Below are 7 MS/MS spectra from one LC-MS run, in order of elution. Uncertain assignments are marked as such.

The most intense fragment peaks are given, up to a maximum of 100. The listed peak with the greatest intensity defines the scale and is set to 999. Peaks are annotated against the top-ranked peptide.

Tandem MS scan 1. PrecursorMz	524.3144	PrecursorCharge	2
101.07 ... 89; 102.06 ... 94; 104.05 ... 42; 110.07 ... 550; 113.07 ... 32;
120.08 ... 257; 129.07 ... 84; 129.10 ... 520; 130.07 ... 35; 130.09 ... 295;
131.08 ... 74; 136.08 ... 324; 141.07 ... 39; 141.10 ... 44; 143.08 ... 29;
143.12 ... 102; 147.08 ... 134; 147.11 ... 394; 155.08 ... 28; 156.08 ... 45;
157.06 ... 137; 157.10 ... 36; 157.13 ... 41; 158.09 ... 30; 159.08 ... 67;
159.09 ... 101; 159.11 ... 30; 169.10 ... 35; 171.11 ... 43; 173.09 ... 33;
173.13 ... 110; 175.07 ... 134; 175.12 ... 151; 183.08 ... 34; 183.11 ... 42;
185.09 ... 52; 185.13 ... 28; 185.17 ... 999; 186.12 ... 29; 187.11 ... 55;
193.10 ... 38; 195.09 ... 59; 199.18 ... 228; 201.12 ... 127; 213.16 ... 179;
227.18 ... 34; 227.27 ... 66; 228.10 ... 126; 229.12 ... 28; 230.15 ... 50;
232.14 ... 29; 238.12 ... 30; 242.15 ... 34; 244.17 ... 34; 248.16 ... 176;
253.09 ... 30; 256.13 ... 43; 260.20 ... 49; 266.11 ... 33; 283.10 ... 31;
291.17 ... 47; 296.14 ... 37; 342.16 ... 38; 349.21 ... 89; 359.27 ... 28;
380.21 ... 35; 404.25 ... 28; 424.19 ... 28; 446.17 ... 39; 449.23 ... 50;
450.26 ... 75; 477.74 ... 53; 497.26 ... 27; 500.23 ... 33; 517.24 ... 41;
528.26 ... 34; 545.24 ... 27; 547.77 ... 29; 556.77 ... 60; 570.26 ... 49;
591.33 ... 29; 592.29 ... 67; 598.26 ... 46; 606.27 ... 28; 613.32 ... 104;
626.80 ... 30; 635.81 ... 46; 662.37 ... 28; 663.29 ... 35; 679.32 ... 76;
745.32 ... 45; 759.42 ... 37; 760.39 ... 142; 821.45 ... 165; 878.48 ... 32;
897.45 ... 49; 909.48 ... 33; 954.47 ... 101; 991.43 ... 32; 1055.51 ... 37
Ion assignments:
147.11,y1
260.20,y2
359.27,y3
821.45,y8
227.18,b2
129.10,y1-H2O
130.09,y1-NH3
199.18,a2
136.08,imm(Y)
Best match: LIGNGAYVLK, 40%; something else, 60%

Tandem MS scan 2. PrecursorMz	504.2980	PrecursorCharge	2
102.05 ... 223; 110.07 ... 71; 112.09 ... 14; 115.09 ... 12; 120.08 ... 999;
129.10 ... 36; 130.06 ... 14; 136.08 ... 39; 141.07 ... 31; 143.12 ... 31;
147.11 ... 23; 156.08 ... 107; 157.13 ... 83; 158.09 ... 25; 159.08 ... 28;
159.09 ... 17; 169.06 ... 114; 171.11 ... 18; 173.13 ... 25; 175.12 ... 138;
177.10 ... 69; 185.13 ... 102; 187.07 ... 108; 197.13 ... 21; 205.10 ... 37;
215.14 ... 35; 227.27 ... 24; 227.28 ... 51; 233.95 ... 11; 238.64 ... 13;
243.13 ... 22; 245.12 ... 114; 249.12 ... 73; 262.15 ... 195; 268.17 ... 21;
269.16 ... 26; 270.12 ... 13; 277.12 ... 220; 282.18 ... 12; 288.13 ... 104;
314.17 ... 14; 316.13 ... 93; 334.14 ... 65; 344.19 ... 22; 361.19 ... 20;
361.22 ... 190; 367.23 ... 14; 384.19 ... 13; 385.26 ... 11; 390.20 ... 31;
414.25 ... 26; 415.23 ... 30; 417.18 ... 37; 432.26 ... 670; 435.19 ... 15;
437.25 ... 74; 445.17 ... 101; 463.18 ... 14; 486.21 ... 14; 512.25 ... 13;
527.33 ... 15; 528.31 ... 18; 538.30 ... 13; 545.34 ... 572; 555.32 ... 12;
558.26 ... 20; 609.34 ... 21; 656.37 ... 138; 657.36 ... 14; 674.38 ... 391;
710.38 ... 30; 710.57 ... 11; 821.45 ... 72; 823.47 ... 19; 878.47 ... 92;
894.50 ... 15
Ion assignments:
156.08,y1
269.16,y2
437.25,y4
538.30,y5
609.34,y6
710.38,y7
823.47,y8
894.50,y9
185.13,b2
157.13,a2
110.07,imm(H)
Best match: IALTATPALH, 90%
Molecular formula: C46H78N12O13 | Calculated monoisotopic mass: 1006.5811 Da | Error: +0.3 ppm | Termini: one end was not made by the enzyme | Stretches of unproven order: P7-A8

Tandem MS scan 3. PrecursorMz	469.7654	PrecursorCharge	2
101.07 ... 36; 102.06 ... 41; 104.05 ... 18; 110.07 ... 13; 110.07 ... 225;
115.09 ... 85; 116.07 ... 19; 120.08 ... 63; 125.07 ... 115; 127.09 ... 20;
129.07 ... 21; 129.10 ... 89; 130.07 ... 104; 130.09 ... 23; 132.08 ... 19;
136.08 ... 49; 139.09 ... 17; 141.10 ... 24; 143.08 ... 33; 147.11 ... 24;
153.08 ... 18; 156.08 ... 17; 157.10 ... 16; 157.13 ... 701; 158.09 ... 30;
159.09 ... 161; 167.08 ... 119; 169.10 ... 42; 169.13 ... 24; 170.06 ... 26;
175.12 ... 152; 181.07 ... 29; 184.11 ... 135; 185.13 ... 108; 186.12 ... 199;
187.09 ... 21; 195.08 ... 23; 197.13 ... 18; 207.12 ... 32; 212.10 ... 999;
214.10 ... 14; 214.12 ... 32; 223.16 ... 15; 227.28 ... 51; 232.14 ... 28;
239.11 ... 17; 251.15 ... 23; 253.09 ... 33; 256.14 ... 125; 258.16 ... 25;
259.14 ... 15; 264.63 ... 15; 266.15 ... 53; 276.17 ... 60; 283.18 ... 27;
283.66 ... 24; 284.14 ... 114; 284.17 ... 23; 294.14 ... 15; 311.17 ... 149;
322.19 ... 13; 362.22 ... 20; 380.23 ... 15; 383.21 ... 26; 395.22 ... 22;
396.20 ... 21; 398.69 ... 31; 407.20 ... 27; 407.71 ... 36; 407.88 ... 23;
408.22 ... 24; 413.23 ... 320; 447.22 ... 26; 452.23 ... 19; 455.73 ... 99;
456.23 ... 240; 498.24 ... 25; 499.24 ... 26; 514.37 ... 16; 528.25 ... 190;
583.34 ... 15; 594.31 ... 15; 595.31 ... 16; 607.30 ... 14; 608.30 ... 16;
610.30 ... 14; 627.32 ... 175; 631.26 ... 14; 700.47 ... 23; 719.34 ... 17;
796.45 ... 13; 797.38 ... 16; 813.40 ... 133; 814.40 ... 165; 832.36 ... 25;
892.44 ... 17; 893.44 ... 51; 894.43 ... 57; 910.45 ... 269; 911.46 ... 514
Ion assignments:
147.11,y1
284.17,y2
583.34,y4
796.45,y6
143.08,b1
129.10,y1-H2O
130.09,y1-NH3
380.23,y3-NH3
283.66,y4-NH3++
239.11,b2-H2O
115.09,a1
110.07,imm(H)
159.09,imm(W)
Best match: [Carbamyl]-VNVWLHK, 25%; something else, 75%

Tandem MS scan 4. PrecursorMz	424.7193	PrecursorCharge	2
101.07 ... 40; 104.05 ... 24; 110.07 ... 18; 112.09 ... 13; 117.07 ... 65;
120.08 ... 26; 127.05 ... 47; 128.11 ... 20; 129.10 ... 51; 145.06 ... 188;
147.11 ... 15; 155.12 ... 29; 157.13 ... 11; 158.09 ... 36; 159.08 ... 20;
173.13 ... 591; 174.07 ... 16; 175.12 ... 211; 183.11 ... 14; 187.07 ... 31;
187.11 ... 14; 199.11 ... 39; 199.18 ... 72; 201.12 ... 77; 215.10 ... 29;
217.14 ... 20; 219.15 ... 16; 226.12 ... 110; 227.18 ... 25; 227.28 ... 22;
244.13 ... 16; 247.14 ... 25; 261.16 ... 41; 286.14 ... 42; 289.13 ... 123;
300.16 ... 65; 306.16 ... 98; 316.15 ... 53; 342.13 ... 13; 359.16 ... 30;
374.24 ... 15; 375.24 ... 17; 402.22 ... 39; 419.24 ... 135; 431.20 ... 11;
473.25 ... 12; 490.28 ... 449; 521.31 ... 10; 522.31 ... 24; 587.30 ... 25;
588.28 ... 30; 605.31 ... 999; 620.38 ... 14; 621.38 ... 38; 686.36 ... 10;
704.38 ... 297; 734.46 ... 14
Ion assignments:
175.12,y1
306.16,y2
419.24,y3
490.28,y4
605.31,y5
704.38,y6
145.06,b1
244.13,b2
359.16,b3
158.09,y1-NH3
289.13,y2-NH3
402.22,y3-NH3
473.25,y4-NH3
587.30,y5-H2O
588.28,y5-NH3
686.36,y6-H2O
226.12,b2-H2O
117.07,a1
159.08,int. DA-CO
187.07,int. DA
187.11,int. VD-CO
215.10,int. VD
286.14,int. VDA
300.16,int. DAL
431.20,int. DALM
104.05,imm(M)
112.09,imm(R-NH3)
Best match: [Carbamyl]-TVDALMR, 90%
Molecular formula: C34H61N11O12S | Calculated monoisotopic mass: 847.4222 Da | Error: +2.2 ppm | Stretches of unproven order: none

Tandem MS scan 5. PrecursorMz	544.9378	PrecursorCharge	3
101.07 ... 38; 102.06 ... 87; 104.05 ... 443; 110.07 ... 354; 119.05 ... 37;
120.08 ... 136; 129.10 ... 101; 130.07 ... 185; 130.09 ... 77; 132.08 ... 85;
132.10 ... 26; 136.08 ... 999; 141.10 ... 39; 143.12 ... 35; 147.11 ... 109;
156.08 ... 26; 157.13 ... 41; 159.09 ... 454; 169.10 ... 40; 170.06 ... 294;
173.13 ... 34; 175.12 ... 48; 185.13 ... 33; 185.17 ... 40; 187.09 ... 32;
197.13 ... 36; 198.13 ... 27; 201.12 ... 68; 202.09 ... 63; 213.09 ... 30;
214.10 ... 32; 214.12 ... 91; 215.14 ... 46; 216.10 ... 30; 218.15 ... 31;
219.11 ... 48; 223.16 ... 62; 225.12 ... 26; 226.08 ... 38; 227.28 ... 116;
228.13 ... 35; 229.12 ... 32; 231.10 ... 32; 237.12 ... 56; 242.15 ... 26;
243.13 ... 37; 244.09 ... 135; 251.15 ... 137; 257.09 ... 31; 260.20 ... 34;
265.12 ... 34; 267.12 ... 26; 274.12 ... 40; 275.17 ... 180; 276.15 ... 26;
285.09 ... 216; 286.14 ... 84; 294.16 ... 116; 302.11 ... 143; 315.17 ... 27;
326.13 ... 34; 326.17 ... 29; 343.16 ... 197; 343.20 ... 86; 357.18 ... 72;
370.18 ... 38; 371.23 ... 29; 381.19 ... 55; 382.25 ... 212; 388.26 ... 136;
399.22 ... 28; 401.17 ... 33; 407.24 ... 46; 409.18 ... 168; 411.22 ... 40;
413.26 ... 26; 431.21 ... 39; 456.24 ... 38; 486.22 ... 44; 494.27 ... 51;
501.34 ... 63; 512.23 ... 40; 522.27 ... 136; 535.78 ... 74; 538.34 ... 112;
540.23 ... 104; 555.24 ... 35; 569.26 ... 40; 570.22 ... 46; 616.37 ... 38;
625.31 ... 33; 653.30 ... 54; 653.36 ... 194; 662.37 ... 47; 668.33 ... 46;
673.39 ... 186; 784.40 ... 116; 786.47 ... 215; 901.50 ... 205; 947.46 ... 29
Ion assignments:
132.10,y1
382.25,y3
538.34,y5
653.36,y6
784.40,y7
947.46,y8
214.12,b2
343.16,b3
456.24,b4
326.13,b3-NH3
668.33,b6-H2O
315.17,a3
294.16,int. GVH
357.18,int. NEI
407.24,int. GVHL
409.18,int. DGVH
486.22,int. NEIE
102.06,imm(E)
104.05,imm(M)
110.07,imm(H)
136.08,imm(Y)
Best match: VNEIETYMDGVHLI, 98%
Molecular formula: C72H113N17O24S | Calculated monoisotopic mass: 1631.7865 Da | Error: +3.1 ppm | Termini: one end was not made by the enzyme | Stretches of unproven order: V1-N2, E5-T6, G10-V11, H12-L13

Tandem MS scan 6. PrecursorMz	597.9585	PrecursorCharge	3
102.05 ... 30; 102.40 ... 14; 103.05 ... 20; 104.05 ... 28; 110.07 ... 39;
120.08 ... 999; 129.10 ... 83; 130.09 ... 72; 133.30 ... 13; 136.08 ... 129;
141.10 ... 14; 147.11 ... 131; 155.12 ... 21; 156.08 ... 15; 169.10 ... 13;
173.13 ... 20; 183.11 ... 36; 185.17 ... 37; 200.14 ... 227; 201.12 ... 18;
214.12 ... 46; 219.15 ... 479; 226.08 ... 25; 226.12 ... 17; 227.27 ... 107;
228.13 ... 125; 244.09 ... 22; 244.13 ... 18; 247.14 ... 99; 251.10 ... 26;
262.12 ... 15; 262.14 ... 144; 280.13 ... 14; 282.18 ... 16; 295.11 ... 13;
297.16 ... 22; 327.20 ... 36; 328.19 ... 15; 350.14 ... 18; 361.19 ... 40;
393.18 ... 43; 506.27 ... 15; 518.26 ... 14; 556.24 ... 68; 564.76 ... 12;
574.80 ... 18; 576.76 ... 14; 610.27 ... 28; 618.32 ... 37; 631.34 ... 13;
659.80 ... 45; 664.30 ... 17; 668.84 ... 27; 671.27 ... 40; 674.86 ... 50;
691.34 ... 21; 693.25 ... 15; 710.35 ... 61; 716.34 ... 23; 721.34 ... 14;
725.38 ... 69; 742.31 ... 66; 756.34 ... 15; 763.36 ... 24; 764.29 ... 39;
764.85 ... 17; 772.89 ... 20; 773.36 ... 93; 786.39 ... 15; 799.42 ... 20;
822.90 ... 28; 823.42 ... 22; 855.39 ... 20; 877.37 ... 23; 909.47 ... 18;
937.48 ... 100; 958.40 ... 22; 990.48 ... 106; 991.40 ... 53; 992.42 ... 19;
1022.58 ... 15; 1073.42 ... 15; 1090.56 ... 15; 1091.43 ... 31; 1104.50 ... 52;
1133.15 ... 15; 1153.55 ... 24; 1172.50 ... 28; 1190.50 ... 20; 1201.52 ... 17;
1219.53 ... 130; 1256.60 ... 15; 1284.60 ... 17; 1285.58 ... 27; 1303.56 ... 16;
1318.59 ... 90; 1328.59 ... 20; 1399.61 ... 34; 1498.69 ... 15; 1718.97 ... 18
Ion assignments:
147.11,y1
262.14,y2
393.18,y3
556.24,y4
693.25,y5
764.29,y6
877.37,y7
991.40,y8
1104.50,y9
1219.53,y10
610.27,y10++
1318.59,y11
659.80,y11++
716.34,y12++
773.36,y13++
822.90,y14++
247.14,b2
361.19,b3
129.10,y1-H2O
130.09,y1-NH3
244.13,y2-H2O
1201.52,y10-H2O
764.85,y13-NH3++
219.15,a2
200.14,int. NL-CO
214.12,int. VN
228.13,int. NL
295.11,int. YM
327.20,int. VNL
328.19,int. LVD
104.05,imm(M)
120.08,imm(F)
136.08,imm(Y)
Best match: FVNLVDLNIADYMDK + a sodium ion in place of a proton (+21.982 Da) (site open), 90%

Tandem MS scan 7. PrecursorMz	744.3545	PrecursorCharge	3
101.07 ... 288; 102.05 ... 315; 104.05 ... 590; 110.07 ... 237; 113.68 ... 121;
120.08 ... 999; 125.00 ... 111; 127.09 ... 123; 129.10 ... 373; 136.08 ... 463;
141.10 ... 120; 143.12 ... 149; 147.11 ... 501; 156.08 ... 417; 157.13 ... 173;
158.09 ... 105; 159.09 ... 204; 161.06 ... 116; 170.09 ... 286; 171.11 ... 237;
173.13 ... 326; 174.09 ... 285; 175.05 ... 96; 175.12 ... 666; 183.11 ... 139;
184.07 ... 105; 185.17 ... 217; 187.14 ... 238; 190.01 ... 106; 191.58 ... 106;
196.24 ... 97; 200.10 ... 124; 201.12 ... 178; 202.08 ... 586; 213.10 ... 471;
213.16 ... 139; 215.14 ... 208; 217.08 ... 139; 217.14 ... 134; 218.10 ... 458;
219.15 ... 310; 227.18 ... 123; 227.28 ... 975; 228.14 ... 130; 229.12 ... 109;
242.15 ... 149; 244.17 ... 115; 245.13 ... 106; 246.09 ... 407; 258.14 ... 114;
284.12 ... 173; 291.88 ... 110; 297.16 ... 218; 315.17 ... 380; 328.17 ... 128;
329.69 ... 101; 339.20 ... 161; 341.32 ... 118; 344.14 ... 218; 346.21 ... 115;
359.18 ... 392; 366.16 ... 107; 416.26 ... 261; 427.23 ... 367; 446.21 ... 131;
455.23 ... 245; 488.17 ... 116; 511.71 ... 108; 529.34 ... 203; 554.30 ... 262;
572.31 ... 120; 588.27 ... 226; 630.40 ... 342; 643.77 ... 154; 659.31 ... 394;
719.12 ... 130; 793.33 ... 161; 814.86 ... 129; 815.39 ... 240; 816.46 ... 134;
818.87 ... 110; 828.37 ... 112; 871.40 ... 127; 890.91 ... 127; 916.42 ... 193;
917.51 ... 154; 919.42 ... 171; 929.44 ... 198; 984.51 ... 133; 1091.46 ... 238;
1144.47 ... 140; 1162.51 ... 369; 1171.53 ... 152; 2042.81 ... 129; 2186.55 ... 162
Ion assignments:
156.08,y1
213.10,y2
344.14,y3
229.12,y4++
588.27,y5
659.31,y6
815.39,y8
929.44,y9
572.31,b5
871.40,y17-NH3++
455.23,b4-H2O
554.30,b5-H2O
1171.53,b11-H2O
102.05,a1
228.14,int. GVA
297.16,int. SLN-H2O
315.17,int. SLN
359.18,int. GVAM
104.05,imm(M)
110.07,imm(H)
120.08,imm(F)
Best match: EPFVVATENDSLNGVAMLMGH, 90%
Molecular formula: C96H151N25O32S2 | Calculated monoisotopic mass: 2230.0398 Da | Error: +0.8 ppm | Termini: one end was not made by the enzyme | Stretches of unproven order: E1-V5, A6-L12, G14-V15

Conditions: Protease for the digest: trypsin. Fragmentation was done with HCD.